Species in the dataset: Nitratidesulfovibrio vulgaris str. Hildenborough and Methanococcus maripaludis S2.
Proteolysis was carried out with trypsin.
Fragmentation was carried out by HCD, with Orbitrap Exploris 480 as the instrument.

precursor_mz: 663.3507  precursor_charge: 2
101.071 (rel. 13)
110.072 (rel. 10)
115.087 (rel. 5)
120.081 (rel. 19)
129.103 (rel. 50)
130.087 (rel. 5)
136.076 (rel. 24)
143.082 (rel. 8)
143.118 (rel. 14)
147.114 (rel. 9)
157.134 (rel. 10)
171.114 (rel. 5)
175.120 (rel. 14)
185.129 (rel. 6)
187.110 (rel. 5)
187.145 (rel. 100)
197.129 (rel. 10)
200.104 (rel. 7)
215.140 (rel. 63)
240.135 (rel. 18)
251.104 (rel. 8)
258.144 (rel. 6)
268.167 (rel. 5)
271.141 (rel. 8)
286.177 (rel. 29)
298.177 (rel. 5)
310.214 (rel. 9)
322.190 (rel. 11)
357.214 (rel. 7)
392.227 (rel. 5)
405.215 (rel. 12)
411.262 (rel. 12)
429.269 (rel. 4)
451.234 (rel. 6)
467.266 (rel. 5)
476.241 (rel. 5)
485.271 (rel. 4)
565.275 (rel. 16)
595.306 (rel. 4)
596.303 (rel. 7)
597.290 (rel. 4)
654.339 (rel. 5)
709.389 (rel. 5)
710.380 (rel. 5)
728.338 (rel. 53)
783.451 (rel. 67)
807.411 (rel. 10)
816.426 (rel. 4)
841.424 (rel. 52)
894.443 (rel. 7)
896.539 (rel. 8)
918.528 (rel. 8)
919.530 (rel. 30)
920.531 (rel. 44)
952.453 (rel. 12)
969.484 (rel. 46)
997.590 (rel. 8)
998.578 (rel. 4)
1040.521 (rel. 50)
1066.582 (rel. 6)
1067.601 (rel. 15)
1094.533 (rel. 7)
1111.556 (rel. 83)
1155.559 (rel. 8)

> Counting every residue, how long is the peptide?
Residue count: 11.

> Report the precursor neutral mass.
The expression (m/z − 1.00728) × 2 evaluates to 1324.687 Da.

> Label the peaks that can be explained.
101.071 = Imm-Q; 115.087 = int(AA-CO); 120.081 = Imm-F; 136.076 = Imm-Y; 143.082 = int(AA); 157.134 = int(LA-CO); 175.120 = y1; 185.129 = int(LA); 187.145 = a2; 197.129 = b2-H2O; 200.104 = int(AQ); 215.140 = b2; 268.167 = b3-H2O; 271.141 = int(AAQ); 286.177 = b3; 322.190 = y2; 357.214 = b4; 405.215 = int(QLY); 451.234 = y3; 467.266 = b5-H2O; 476.241 = y7-H2O++; 485.271 = b5; 565.275 = y4; 654.339 = parent-H2O++; 728.338 = y5; 841.424 = y6; 952.453 = y7-NH3; 969.484 = y7; 1040.521 = y8; 1094.533 = y9-NH3; 1111.556 = y9

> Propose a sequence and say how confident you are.
1. TLAAQLYNEFR | firm, 99%